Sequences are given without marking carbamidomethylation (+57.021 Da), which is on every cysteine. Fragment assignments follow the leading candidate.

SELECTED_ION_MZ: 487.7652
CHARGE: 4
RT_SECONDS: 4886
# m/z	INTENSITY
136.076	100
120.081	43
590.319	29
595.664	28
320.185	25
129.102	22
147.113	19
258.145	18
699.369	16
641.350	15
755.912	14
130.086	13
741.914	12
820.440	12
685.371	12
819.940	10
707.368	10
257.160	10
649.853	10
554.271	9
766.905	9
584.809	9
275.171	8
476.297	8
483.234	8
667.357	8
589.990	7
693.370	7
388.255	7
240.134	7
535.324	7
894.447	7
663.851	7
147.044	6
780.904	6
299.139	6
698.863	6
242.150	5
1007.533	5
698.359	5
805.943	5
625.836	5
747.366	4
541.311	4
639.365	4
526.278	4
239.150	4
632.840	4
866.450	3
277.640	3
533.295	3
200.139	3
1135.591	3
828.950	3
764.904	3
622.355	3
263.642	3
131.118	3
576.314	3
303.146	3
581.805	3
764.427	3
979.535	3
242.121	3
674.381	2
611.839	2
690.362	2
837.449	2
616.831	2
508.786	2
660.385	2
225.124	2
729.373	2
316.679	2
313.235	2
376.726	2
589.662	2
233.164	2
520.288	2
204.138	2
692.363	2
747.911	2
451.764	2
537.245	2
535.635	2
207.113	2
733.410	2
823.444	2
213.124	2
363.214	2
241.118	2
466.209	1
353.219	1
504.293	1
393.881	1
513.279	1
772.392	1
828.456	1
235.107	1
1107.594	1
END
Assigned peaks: 147.113: y(1) +K, 275.171: y(2) +Q, 388.255: y(3) +L, 535.324: y(4) +F, 622.355: y(5) +S, 520.288: y(8)^2+ +RNF, 584.809: y(9)^2+ +E, 641.350: y(10)^2+ +L, 733.410: y(12)^2+ +AI, 541.311: y(13)^3+ +R, 595.664: y(14)^3+ +Y, 483.234: b(3) +YYR, 242.121: b(3)^2+, 554.271: b(4) +A, 277.640: b(4)^2+, 667.357: b(5) +I, 533.295: b(8)^2+ +LER, 590.319: b(9)^2+ +N, 393.881: b(9)^3+, 663.851: b(10)^2+ +F, 707.368: b(11)^2+ +S, 780.904: b(12)^2+ +F, 837.449: b(13)^2+ +L, 129.102: y(1)-18, 130.086: y(1)-17, 257.160: y(2)-18, 258.145: y(2)-17, 632.840: y(10)-17^2+, 466.209: b(3)-17, 537.245: b(4)-17, 581.805: b(9)-17^2+, 698.359: b(11)-18^2+, 772.392: b(12)-17^2+, 299.139: a(2), 526.278: a(4), 639.365: a(5), 207.113: internal FS-28, 235.107: internal FS, 242.150: internal LQ, 504.293: internal YRAI, 513.279: internal LERN, 120.081: immonium F, 136.076: immonium Y, 698.863: b(11)-18^2+ isotope
Potential peptides:
1. YYRAILERNFSFLQK (almost certain, 99%)
Molecular formula: C92H138N24O23
Calculated monoisotopic mass: 1947.0367 Da
Precursor mass error: -2.5 ppm
Protein match: Chromodomain-helicase-DNA-binding protein 7 (LOC113501251, A0A7E5WBN9)
Protein positions: 1813-1827
Protein's organism: Trichoplusia ni
Residues whose order the peaks leave open: none

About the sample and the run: The sample comes from Trichoplusia ni. Conditions of this sample: strain: High Five cells; material: purified recombinant human UBR4/KCMF1/CALM1 complex with copurified insect proteins; extract: HisTrap affinity and size-exclusion purification. Digestion: trypsin. Fragment spectra were generated by HCD and measured on Orbitrap Exploris 480.